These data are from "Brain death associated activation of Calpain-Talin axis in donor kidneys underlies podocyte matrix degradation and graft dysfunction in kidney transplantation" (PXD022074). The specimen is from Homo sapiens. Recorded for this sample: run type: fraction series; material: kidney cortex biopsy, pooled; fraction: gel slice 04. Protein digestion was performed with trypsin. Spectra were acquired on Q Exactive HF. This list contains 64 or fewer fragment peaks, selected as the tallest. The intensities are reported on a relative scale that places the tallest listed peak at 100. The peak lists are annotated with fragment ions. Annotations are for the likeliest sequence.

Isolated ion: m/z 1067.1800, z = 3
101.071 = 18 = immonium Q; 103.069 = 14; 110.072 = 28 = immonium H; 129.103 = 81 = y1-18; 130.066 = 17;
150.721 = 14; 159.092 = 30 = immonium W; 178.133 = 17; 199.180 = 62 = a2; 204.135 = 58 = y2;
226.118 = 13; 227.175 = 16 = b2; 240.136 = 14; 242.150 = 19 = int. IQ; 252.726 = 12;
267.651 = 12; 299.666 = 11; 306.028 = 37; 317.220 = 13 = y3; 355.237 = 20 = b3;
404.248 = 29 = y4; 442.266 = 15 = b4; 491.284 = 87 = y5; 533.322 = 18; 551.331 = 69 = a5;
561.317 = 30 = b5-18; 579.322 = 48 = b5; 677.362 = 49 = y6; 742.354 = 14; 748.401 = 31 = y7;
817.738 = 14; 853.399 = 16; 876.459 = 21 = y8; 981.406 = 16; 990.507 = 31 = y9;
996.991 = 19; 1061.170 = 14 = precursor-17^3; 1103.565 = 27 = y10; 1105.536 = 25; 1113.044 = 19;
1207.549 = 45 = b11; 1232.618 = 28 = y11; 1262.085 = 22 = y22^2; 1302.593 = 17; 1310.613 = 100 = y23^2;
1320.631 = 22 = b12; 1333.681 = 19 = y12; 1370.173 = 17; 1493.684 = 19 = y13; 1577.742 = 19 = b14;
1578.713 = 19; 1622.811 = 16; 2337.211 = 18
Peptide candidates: {"LIQSHPESAEDLQEKC[Carbamidomethyl]TELNQAWSSLGK isolated at M+1": "85%"}
Modified residues: carbamidomethylation on C16; Chemical formula: C136H216N38O49S; Calculated mass: 3197.5299 Da; Share of listed intensity explained: 73%; Bond coverage: 20 of 27; Taxon: Homo sapiens